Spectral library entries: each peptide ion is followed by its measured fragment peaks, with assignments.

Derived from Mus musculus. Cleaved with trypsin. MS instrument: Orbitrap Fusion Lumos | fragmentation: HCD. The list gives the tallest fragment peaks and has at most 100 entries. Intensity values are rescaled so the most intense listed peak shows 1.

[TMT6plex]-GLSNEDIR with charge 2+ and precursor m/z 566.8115
1) 156.113 0.03
2) 158.092 0.04 y1-NH3
3) 175.119 0.22 y1
4) 178.199 0.02
5) 178.206 0.02
6) 185.165 0.01
7) 201.123 0.02 int LS
8) 230.170 0.10 whole tag
9) 253.166 0.02
10) 259.197 0.01 a1
11) 271.177 0.06 y2-NH3
12) 287.192 0.07 b1
13) 288.203 1.00 y2
14) 372.281 0.06 a2
15) 376.276 0.03
16) 400.276 0.08 b2
17) 403.230 0.03 y3
18) 446.152 0.01 int SNED
19) 459.313 0.01 a3
20) 469.297 0.01 b3-H2O
21) 487.308 0.07 b3
22) 504.334 0.04
23) 534.822 0.03
24) 557.806 0.02 p-H2O²⁺
25) 573.355 0.02 a4
26) 601.351 0.12 b4
27) 629.288 0.01 y5-NH3
28) 633.377 0.03
29) 646.315 0.01 y5
30) 702.398 0.07 a5
31) 730.393 0.11 b5
32) 733.347 0.03 y6
33) 747.420 0.02
34) 757.440 0.01
35) 773.435 0.09
36) 827.409 0.03 b6-H2O
37) 828.393 0.04 b6-NH3
38) 845.419 0.88 b6
39) 903.452 0.04
40) 920.523 0.02
41) 957.466 0.02
42) 960.477 0.02
43) 974.489 0.06
44) 975.486 0.20
45) 978.496 0.13
Estimated probability: 0.99

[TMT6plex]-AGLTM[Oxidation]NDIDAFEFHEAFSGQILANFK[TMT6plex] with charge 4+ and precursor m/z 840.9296
1) 120.081 0.24 F immonium
2) 136.076 0.06
3) 145.060 0.05 int SG
4) 169.061 0.05
5) 178.198 0.32
6) 178.204 1.00
7) 186.087 0.07 int GQ
8) 228.134 0.05
9) 230.170 0.36 whole tag
10) 242.150 0.07 int QI
11) 273.119 0.05 int SGQ
12) 277.119 0.06 int FE
13) 285.134 0.07 int FH
14) 301.207 0.07 b1
15) 338.146 0.05 int HEA
16) 351.197 0.14
17) 358.229 0.08 b2
18) 376.276 0.64 y1
19) 401.273 0.05
20) 414.177 0.09 int EFH
21) 433.731 0.05
22) 442.738 0.07
23) 465.731 0.05
24) 471.313 0.19 b3
25) 472.152 0.05
26) 474.737 0.23
27) 485.215 0.07 int FHEA
28) 489.360 0.06
29) 508.770 0.05
30) 523.344 0.49 y2
31) 548.360 0.04
32) 554.351 0.06 b4-H2O
33) 572.362 0.23 b4
34) 602.372 0.05
35) 614.259 0.05
36) 620.361 0.17 y3-NH3
37) 637.388 0.73 y3
38) 646.293 0.05
39) 648.357 0.10
40) 685.481 0.06
41) 691.398 0.20 y4-NH3
42) 700.686 0.09
43) 708.425 0.88 y4
44) 719.396 0.15 b5
45) 761.326 0.09
46) 768.485 0.07
47) 804.481 0.10 y5-NH3
48) 821.509 0.41 y5
49) 833.439 0.09 b6
50) 872.929 0.05
51) 876.354 0.11
52) 884.468 0.17 b7-CH4SO
53) 890.935 0.08
54) 904.429 0.09 b14²⁺
55) 904.929 0.11 b14²⁺+i
56) 936.953 0.15
57) 947.391 0.08
58) 948.465 0.32 b7
59) 954.956 0.05
60) 959.947 0.05 b15-H2O²⁺
61) 968.951 0.28 b15²⁺
62) 972.471 0.18
63) 972.972 0.25
64) 1004.471 0.31 b16²⁺
65) 1046.005 0.11
66) 1061.550 0.08 b8
67) 1078.005 0.15 b17²⁺
68) 1089.530 0.05
69) 1090.025 0.07
70) 1099.611 0.05
71) 1109.023 0.05
72) 1112.583 0.08 b9-CH4SO
73) 1113.019 0.12
74) 1118.031 0.06
75) 1126.544 0.10
76) 1141.033 0.05 b19-H2O²⁺
77) 1141.520 0.07 b19-NH3²⁺
78) 1145.572 0.05
79) 1150.036 0.10 b19²⁺
80) 1158.544 0.17
81) 1173.553 0.05
82) 1176.574 0.16 b9
83) 1182.063 0.07
84) 1182.563 0.21
85) 1183.621 0.06 b10-CH4SO
86) 1200.567 0.09
87) 1205.554 0.06 b20-NH3²⁺
88) 1214.060 0.18 b20²⁺
89) 1214.562 0.32 b20²⁺+i
90) 1247.613 0.09 b10
91) 1251.543 0.05
92) 1256.540 0.06
93) 1330.685 0.06 b11-CH4SO
94) 1366.573 0.05
95) 1394.682 0.05 b11
96) 1459.728 0.12 b12-CH4SO
97) 1523.725 0.10 b12
98) 1557.678 0.05
99) 1606.796 0.07 b13-CH4SO
100) 1670.788 0.11 b13
Estimated probability: 0.99